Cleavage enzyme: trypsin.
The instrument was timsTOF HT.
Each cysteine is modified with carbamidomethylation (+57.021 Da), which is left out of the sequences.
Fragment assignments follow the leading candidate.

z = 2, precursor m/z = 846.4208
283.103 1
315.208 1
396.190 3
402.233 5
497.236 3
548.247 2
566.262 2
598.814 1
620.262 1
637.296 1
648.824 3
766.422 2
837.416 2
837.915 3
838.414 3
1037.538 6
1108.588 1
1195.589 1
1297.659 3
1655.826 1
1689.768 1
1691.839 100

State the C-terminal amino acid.
That is lysine (K).

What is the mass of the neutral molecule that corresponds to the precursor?
1690.827 Da, where the mass equals 2 times (m/z − 1.00728).

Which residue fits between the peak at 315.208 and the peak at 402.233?
Taking the difference yields 87.025, in agreement with serine (S), residue mass 87.032.

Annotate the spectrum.
283.103 b3
315.208 y3
396.190 b4
402.233 y4
497.236 b5
566.262 b6-H2O
637.296 b7-H2O
648.824 y13(2+)
766.422 y7
837.416 prec-H2O(2+)
837.915 prec-NH3(2+)
838.414 prec-NH3(2+)+i
1037.538 y10
1108.588 y11
1195.589 y12
1691.839 prec

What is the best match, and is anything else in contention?
  [Gln->pyro-Glu]-QNGLTSAGDVHQVSPAK - 99%

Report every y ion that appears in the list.
y3, y4, y7, y10, y11, y12 and y13.

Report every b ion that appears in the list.
b3, b4 and b5.

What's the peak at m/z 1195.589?
For m/z 1195.589, the assignment is y12: the last 12 residues (SAGDVHQVSPAK), charge 1+.